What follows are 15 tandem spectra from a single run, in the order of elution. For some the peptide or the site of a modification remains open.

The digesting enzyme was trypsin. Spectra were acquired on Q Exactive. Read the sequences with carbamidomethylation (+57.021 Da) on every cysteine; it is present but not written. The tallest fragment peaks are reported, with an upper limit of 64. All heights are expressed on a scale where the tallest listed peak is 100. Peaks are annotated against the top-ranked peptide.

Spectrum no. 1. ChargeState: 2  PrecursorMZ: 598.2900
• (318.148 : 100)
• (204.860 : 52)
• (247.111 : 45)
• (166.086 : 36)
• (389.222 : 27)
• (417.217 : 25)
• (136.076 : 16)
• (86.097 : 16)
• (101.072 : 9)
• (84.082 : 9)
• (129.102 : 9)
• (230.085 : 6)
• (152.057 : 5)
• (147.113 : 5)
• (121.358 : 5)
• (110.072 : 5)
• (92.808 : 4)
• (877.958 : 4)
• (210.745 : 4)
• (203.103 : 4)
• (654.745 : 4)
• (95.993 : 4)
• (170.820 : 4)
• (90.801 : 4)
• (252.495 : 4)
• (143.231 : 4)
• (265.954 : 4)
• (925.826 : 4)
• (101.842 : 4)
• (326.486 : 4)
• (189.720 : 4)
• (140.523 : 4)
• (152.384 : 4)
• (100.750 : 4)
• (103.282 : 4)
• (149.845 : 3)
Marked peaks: none
Plausible peptides: no reliable match

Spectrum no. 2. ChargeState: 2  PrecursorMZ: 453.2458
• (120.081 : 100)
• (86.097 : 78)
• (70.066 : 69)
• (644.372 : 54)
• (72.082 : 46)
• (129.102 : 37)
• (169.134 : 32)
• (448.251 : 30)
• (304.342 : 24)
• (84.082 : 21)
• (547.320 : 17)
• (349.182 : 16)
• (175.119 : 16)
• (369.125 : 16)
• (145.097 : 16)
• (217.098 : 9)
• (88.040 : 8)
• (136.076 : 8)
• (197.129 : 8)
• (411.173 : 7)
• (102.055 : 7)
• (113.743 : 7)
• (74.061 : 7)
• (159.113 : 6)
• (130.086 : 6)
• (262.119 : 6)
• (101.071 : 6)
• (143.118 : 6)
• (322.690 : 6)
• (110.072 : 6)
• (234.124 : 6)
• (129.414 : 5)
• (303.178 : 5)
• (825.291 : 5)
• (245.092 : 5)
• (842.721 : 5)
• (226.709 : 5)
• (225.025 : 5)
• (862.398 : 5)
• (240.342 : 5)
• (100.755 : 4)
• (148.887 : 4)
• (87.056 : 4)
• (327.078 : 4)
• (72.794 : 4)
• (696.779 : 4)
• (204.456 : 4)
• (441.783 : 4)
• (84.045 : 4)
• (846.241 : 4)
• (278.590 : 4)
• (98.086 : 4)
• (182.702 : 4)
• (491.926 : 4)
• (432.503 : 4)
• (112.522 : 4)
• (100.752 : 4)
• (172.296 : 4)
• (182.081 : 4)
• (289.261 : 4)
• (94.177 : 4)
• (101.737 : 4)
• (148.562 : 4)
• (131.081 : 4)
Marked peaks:
120.081,imm(F)
70.066,imm(P)
644.372,y6
72.082,imm(V)
169.134,int(PV-CO)
448.251,y4
547.320,y5
349.182,y3
175.119,y1
197.129,int(PV)
262.119,b2
322.690,y6²⁺
234.124,a2
245.092,b2-NH3
87.056,imm(N)
Plausible peptides:
- FNPVVSSR: very likely
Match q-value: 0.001 | Stretches of unproven order: F1-N2

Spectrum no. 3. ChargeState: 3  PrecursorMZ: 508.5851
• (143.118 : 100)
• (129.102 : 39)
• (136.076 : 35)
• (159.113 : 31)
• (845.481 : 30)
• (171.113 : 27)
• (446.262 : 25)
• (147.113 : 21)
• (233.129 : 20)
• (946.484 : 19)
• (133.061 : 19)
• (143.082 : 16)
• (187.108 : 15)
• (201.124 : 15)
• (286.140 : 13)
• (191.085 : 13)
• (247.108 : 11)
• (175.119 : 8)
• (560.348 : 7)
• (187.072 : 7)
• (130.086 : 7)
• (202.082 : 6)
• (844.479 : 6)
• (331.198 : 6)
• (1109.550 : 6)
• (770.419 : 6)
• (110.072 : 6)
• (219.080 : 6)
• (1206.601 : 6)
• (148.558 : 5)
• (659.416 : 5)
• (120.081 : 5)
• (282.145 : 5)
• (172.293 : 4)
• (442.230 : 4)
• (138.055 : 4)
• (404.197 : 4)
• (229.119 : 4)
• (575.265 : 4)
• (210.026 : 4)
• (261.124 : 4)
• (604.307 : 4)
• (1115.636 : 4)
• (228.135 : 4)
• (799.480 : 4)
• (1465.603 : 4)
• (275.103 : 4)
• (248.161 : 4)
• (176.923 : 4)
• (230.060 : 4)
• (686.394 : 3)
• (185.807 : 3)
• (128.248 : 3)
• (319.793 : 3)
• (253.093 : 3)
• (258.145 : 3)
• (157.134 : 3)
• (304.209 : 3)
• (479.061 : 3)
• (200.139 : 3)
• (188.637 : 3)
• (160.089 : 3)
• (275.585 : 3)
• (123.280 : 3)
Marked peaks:
129.102,y1-H2O
136.076,imm(Y)
159.113,a2
147.113,y1
946.484,y9
187.108,b2
130.086,y1-NH3
331.198,y3
1109.550,y10
1206.601,y11
442.230,y4-H2O
575.265,y5
Plausible peptides:
- VSMPYGSVKDEPSK: very likely
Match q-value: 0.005 | Stretches of unproven order: V1-S2, G6-K9, D10-E11, P12-S13

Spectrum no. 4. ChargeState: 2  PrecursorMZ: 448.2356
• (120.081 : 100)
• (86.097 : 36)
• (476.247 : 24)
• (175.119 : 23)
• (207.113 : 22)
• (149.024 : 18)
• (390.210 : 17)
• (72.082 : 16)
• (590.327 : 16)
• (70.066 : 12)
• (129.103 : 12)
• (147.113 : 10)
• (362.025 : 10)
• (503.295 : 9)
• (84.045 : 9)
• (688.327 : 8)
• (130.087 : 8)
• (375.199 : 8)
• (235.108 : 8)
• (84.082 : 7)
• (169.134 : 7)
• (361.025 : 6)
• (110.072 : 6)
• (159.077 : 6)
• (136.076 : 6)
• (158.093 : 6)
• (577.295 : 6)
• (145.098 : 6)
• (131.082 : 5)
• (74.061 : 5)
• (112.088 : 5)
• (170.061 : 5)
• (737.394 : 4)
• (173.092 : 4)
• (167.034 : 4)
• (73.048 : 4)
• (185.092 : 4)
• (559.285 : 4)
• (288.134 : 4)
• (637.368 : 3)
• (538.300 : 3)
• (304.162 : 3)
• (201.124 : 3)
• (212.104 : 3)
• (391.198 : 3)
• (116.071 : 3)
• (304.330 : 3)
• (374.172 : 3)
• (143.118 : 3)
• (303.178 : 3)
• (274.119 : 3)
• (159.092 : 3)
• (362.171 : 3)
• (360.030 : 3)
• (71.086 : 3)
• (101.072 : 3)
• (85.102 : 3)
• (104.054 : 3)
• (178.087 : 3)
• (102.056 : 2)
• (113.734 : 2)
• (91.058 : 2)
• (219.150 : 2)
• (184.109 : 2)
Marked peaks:
120.081,imm(F)
175.119,y1
72.082,imm(V)
590.327,y6
159.077,b2
158.093,y1-NH3
577.295,b6
131.082,a2
74.061,imm(T)
112.088,imm(R-NH3)
737.394,y7
559.285,b6-H2O
288.134,b3-H2O
391.198,int(AFAT)
Plausible peptides:
- SAFATVSGR: toss-up

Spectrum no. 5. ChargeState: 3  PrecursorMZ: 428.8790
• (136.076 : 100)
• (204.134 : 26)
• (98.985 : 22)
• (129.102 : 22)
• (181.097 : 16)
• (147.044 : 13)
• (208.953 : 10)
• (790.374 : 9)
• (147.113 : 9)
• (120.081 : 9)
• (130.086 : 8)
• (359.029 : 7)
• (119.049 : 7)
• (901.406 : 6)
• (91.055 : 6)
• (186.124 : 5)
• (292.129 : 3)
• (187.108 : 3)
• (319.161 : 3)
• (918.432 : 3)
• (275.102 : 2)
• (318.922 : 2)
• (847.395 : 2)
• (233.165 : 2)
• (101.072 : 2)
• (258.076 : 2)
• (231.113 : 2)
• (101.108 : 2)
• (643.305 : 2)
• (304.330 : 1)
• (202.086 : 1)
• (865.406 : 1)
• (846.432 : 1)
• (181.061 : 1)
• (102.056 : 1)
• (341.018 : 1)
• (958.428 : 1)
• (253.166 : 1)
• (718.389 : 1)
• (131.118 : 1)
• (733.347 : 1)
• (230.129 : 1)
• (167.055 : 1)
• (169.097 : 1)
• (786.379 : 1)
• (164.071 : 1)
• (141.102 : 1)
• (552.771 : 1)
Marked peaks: none
Plausible peptides: unidentified

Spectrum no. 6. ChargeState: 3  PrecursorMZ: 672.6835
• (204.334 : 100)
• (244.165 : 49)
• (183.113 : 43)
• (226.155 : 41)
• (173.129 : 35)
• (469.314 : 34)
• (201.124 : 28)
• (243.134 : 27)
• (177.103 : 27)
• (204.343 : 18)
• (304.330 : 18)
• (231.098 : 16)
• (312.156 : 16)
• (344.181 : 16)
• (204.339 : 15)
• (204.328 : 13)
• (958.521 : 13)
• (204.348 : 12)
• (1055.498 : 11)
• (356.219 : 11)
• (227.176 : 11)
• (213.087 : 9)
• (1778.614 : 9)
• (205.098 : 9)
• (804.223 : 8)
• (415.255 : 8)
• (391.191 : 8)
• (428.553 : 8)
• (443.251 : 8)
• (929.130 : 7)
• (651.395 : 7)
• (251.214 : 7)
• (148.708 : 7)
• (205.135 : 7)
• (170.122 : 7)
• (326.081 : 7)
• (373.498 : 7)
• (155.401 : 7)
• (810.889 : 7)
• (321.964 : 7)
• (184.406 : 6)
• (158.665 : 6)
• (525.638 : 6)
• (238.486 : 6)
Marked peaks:
244.165,y2
183.113,b2-H2O
226.155,y2-H2O
173.129,a2
469.314,y4
201.124,b2
312.156,b3-H2O
344.181,int(TEL)
958.521,y9
356.219,int(ELL)
415.255,a4
443.251,b4
Plausible peptides:
- VTELLVNCESTETAPKPK: very likely
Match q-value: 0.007 | Stretches of unproven order: V1-T2, E3-L4, L5-E9, S10-A14, P15-K16, P17-K18

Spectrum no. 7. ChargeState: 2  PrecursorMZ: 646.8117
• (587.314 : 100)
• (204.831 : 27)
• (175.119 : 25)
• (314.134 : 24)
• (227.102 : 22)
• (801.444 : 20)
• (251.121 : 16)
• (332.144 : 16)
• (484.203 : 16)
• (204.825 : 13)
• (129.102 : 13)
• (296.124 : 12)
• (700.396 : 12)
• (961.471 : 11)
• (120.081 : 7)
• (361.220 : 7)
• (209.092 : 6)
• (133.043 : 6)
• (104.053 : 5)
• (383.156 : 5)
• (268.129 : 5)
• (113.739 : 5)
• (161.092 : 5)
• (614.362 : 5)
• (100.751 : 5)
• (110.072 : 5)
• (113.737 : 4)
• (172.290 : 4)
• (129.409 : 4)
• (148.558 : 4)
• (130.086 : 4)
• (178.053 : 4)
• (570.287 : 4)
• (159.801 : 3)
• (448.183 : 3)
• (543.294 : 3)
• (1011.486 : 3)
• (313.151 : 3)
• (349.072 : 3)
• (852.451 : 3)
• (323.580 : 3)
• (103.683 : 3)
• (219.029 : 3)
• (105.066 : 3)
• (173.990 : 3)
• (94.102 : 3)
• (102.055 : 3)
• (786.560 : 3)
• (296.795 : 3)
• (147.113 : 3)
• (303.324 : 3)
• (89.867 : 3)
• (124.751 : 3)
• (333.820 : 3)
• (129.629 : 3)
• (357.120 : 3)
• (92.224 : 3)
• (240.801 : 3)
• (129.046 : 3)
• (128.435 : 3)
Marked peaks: none
Plausible peptides: no reliable match

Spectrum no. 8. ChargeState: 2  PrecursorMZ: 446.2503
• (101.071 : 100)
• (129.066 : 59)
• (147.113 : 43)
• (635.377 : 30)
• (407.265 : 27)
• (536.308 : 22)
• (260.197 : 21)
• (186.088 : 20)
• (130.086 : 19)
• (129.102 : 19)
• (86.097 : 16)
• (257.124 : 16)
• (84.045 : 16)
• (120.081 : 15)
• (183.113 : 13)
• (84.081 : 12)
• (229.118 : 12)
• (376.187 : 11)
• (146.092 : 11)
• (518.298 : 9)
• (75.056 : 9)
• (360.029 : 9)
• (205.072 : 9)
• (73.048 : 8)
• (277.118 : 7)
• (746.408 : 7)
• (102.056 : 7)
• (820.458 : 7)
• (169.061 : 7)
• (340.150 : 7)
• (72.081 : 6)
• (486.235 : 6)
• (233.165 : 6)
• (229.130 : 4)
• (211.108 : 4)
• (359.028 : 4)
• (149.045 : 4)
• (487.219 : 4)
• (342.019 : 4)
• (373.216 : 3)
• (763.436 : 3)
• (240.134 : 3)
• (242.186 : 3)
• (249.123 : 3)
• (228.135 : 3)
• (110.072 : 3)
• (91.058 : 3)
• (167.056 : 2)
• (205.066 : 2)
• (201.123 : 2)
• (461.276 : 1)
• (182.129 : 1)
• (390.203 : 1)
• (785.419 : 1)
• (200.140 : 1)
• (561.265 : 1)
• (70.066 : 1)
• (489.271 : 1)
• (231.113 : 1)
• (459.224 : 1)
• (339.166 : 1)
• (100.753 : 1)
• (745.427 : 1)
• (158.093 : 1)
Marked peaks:
101.071,a2
129.066,b2
147.113,y1
635.377,y5
407.265,y3
536.308,y4
260.197,y2
186.088,int(GQ)
130.086,y1-NH3
129.102,y1-H2O
86.097,imm(L/I)
257.124,b3
84.045,imm(E-H2O)
120.081,imm(F)
84.081,imm(K-NH3)
229.118,int(VE)
376.187,int(VEF)
518.298,y4-H2O
277.118,int(EF)
746.408,y6-NH3
102.056,imm(E)
820.458,y7
72.081,imm(V)
229.130,a3
211.108,int(VE-H2O)
373.216,y6-H2O²⁺
763.436,y6
242.186,y2-H2O
249.123,int(EF-CO)
228.135,int(QV)
201.123,int(VE-CO)
390.203,int(EFL)
200.140,int(QV-CO)
489.271,int(VEFL)
339.166,b4-NH3
745.427,y6-H2O
158.093,int(GQ-CO)
Plausible peptides:
- AGQVEFLK: near certain
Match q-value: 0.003 | Stretches of unproven order: none

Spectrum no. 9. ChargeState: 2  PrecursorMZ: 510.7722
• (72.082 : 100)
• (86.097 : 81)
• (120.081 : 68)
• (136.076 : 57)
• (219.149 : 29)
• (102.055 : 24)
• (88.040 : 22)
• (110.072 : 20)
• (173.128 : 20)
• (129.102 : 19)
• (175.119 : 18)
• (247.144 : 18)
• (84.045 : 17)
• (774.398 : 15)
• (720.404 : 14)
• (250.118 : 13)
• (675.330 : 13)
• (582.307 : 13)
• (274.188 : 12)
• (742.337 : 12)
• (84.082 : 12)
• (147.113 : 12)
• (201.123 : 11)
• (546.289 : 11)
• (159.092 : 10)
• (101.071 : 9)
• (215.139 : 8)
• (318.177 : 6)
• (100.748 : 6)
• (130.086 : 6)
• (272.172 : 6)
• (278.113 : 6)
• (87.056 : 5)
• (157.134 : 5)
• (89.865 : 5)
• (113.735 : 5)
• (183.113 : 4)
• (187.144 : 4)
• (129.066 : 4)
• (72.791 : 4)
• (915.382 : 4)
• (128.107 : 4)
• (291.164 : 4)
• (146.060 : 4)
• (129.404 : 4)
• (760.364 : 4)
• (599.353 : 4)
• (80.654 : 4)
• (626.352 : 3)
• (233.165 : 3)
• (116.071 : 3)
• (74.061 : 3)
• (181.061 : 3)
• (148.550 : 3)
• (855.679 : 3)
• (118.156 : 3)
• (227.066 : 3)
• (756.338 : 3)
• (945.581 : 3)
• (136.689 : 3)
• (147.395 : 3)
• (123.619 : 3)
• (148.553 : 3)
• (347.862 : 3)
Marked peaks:
72.082,imm(V)
86.097,imm(L/I)
120.081,imm(F)
219.149,a2
102.055,imm(E)
88.040,imm(D)
129.102,y1-H2O
247.144,b2
84.045,imm(E-H2O)
774.398,y8
675.330,y7
84.082,imm(K-NH3)
147.113,y1
546.289,y6
318.177,y4
130.086,y1-NH3
Plausible peptides:
- VFVELDGGGK: likely

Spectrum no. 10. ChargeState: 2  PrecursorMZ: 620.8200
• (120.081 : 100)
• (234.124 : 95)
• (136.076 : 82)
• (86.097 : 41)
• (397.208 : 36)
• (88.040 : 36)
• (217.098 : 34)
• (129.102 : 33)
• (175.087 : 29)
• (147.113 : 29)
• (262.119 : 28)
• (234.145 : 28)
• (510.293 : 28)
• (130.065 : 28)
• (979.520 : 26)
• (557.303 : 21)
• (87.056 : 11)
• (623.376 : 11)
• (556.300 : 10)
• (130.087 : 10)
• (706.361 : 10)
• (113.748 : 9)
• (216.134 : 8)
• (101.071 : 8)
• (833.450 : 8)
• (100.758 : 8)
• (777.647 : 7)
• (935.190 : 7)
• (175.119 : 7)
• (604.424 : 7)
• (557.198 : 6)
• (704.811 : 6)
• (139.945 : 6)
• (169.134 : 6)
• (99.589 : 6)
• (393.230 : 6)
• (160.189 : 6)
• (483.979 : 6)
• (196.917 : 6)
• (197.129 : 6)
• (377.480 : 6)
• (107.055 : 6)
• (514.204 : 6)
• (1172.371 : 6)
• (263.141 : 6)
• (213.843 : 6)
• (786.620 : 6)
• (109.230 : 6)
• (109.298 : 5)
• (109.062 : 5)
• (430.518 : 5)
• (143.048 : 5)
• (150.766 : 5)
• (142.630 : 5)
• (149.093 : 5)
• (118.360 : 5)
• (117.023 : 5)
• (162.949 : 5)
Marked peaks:
120.081,imm(F)
234.124,a2
136.076,imm(Y)
86.097,imm(L/I)
397.208,y3
129.102,y1-H2O
147.113,y1
262.119,b2
234.145,y2
510.293,y4
979.520,y9
87.056,a1
623.376,y5
130.087,y1-NH3
216.134,y2-H2O
Plausible peptides:
- NFGNNAILYSK: very likely
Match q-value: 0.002 | Stretches of unproven order: N1-F2, G3-A6

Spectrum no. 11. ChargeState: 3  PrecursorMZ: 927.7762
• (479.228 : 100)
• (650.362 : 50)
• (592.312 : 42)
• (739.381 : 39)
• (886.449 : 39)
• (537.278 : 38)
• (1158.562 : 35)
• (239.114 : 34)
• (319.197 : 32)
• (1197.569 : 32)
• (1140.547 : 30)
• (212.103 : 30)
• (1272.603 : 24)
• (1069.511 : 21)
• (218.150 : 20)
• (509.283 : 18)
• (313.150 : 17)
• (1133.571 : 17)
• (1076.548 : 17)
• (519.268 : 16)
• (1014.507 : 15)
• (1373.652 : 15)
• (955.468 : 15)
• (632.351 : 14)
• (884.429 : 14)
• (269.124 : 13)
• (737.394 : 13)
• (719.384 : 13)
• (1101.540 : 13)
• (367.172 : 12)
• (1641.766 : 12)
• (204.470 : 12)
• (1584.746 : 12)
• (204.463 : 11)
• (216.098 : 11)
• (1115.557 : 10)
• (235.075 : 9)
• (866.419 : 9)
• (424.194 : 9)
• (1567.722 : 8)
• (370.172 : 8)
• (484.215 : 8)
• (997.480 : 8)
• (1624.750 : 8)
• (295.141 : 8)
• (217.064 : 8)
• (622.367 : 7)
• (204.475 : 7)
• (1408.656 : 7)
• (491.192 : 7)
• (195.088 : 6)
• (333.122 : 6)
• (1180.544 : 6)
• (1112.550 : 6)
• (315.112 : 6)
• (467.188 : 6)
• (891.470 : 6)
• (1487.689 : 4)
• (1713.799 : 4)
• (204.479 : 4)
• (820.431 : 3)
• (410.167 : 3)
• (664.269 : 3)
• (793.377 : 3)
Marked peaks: none
Plausible peptides: no reliable match

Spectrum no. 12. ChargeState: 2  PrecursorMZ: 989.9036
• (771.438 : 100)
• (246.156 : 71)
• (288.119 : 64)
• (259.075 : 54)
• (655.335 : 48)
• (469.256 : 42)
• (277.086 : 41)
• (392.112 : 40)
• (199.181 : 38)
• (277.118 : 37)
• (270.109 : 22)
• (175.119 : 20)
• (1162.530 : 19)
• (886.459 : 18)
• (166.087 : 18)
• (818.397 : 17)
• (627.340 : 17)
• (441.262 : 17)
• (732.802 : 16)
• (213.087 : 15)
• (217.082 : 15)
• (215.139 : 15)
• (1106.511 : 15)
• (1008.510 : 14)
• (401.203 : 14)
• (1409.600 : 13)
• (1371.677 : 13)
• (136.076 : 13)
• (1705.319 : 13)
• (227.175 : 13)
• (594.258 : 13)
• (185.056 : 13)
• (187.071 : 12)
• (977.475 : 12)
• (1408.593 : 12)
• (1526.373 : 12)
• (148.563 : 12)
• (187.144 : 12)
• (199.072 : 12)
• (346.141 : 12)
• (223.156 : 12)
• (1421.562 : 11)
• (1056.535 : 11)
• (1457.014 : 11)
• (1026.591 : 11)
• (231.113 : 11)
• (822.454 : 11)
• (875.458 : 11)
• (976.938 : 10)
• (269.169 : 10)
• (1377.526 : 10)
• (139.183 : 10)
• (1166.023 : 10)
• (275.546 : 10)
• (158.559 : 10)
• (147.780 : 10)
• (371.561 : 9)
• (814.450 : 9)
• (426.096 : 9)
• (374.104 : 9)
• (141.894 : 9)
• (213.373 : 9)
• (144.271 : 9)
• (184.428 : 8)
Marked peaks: none
Plausible peptides: unidentified

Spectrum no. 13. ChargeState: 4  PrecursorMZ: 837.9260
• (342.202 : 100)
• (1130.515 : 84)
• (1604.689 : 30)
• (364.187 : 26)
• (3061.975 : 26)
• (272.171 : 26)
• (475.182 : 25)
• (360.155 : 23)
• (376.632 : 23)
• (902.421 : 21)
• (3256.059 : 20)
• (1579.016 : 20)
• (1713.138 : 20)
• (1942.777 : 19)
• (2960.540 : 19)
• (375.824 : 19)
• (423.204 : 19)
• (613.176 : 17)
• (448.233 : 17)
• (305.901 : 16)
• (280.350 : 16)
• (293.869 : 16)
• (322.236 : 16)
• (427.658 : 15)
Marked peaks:
342.202,b3
1130.515,y9
1604.689,y13
475.182,int(PFDD)
360.155,int(PFD)
902.421,y7
Plausible peptides:
- IDILNTLGADVRPVPAVPFDDPMNYNHQAR: toss-up

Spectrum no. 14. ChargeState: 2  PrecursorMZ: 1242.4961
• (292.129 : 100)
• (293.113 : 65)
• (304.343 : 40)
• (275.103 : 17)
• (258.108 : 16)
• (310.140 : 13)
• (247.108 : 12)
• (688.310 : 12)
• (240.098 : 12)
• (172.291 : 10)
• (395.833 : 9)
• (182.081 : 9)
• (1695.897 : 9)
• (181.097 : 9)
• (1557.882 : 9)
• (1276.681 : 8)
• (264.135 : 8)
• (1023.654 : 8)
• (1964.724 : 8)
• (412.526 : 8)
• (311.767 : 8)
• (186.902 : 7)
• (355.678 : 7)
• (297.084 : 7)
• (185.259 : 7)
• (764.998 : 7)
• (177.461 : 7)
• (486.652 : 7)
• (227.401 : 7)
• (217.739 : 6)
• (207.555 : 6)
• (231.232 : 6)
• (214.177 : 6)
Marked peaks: none
Plausible peptides: unknown

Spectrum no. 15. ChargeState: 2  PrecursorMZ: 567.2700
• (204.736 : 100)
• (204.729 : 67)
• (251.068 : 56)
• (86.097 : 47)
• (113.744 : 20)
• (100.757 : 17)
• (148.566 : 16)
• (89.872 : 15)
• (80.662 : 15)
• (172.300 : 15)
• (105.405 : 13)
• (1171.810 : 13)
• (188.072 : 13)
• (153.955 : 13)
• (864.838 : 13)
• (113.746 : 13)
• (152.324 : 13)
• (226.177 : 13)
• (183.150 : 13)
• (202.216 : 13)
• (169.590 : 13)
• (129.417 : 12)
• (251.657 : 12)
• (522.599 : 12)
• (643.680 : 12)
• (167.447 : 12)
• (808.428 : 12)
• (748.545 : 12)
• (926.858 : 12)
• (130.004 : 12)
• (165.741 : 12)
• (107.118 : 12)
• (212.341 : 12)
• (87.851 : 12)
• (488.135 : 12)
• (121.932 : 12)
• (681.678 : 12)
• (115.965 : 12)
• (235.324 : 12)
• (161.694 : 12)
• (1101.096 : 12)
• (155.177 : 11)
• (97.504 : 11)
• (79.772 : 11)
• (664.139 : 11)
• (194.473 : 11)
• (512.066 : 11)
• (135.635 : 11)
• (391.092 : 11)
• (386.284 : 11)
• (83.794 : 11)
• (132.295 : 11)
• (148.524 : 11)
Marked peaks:
86.097,imm(L/I)
808.428,y6
Plausible peptides:
- GHMNMFLQR: long shot